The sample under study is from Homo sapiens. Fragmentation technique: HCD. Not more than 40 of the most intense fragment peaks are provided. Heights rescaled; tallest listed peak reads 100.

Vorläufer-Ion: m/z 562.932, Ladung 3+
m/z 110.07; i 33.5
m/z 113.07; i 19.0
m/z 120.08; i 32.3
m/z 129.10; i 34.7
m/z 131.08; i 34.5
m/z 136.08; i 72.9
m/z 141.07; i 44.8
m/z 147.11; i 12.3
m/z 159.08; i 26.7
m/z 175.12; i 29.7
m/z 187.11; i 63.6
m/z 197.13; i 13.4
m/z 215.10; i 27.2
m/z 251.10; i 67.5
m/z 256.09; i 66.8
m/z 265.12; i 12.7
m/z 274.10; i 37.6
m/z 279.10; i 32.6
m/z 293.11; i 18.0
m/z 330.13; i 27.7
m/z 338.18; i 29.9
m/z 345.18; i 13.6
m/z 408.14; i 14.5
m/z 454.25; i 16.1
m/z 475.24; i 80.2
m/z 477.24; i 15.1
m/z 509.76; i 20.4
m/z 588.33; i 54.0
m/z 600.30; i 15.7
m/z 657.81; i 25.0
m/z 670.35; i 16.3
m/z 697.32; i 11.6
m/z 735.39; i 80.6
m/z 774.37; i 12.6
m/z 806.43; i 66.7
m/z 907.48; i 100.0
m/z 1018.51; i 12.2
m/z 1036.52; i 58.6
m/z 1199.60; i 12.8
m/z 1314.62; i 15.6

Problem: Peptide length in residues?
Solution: The peptide has 14 residues.

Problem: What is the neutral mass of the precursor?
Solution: 1685.774 Da; that is (m/z − 1.00728) times 3.

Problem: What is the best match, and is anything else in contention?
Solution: GTDVDYETAFIHYR (prob. 0.99)

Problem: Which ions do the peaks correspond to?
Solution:
- 907.48: y7
- 735.39: y5
- 475.24: y3
- 136.08: immonium Y
- 251.10: int DY-CO
- 256.09: b3-H2O
- 806.43: y6
- 187.11: int DV-CO
- 1036.52: y8
- 588.33: y4
- 141.07: b2-H2O
- 274.10: b3
- 131.08: a2
- 110.07: immonium H
- 279.10: int DY
- 120.08: immonium F
- 338.18: y2
- 175.12: y1
- 330.13: int DVD
- 215.10: int DV
- 159.08: b2
- 657.81: y10++
- 509.76: y8-H2O++
- 293.11: int YE
- 454.25: y7++
- 600.30: y9++
- 1314.62: y10
- 408.14: int DYE
- 1199.60: y9
- 265.12: int YE-CO
- 1018.51: y8-H2O

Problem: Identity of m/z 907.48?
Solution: m/z 907.48 is due to y7, that is, the last 7 residues (TAFIHYR), charge 1+.

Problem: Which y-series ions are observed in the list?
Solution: y1, y2, y3, y4, y5, y6, y7, y8, y9 and y10.

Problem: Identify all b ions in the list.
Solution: b2 and b3.

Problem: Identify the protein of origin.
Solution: Protein sel-1 homolog 1 (SEL1L, Q9UBV2), residues 642 to 655.